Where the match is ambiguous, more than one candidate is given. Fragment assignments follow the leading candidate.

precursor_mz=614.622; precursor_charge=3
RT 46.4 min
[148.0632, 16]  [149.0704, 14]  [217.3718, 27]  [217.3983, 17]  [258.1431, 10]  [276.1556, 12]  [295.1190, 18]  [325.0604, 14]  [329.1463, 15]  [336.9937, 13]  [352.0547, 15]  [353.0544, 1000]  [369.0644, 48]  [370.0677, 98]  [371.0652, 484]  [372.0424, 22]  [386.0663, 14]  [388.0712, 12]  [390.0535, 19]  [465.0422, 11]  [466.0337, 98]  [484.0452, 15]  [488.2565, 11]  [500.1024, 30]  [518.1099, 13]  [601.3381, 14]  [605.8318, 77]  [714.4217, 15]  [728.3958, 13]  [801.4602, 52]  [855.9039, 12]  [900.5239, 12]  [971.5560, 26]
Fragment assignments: [(258.1431, "y2-H2O"), (276.1556, "y2"), (855.9039, "y14^2+")]
Best candidate: MSAQEYELIKEEDEK
Confidence in the match: 60%
Other candidates: none in contention
Further peaks fit a co-eluting peptide: QEAVSLLQGQR/2 at m/z 614.84, with b3 329.1463, y4 488.2565, y5 601.3381, y6 714.4217, y7 801.4602, y8 900.5239

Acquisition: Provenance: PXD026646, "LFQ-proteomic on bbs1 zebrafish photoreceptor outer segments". The sample was prepared from Danio rerio. Outer segments isolated from dissected retinae, sucrose gradient enrichment, iST kit digestion (trypsin), iRT spike-in; nanoLC C18 (M-Class) on Q Exactive HF-X, DDA top20 HCD, label-free quantification. Sample details: material: photoreceptor outer segments (retina); genotype: wild type sibling; time: adult, 5 months; extract: sucrose gradient enriched outer segments. Peptides were generated by digestion with trypsin. MS/MS fragmentation: HCD.